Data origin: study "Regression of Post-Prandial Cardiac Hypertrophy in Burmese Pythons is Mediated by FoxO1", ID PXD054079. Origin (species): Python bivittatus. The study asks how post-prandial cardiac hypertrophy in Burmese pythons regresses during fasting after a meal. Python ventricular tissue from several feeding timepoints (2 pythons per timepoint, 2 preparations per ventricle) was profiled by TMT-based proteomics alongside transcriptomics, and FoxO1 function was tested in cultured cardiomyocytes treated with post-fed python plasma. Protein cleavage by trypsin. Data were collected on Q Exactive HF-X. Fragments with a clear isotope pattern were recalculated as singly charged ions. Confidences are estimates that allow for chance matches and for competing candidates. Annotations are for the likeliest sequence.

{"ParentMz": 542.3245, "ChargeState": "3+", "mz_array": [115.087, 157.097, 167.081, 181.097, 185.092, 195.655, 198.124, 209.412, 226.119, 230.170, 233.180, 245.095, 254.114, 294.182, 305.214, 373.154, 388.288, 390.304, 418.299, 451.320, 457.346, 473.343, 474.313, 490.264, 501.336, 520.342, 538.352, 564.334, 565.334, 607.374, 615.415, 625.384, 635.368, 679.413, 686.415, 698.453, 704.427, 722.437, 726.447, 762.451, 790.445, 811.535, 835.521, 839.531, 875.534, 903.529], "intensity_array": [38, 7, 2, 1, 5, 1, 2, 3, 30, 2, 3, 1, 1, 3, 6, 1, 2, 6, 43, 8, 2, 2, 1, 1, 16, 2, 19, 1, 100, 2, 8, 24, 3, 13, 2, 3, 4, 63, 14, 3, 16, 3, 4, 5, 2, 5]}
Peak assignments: 451.320 is y1 +K[+304.2071] | 538.352 is y2 +S | 625.384 is y3 +S | 722.437 is y4 +P | 835.521 is y5 +L | 418.299 is b1 +[+304.2071]-I | 565.334 is b2 +M[+15.9949] | 790.445 is b4 +PQ | 903.529 is b5 +L | 520.342 is y2-H2O | 607.374 is y3-H2O | 704.427 is y4-H2O | 501.336 is b2-CH4SO | 726.447 is b4-CH4SO | 839.531 is b5-CH4SO | 390.304 is a1 | 762.451 is a4 | 875.534 is a5 | 157.097 is PS-CO internal | 167.081 is PS-H2O internal | 185.092 is PS internal | 198.124 is PQ-CO internal | 226.119 is PQ internal | 245.095 is M[+15.9949]P internal | 373.154 is M[+15.9949]PQ internal | 305.214 is intact tag
Best candidate: [+304.2071]-IM[+15.9949]PQLPSSK[+304.2071]
Reliability: confident
Runners-up: nothing close
Modified residues: a TMTpro tag on the N-terminus, oxidation on M2 and a TMTpro tag on K9
Cleavages seen: 7 of 8
Residues whose order the peaks leave open: P3-Q4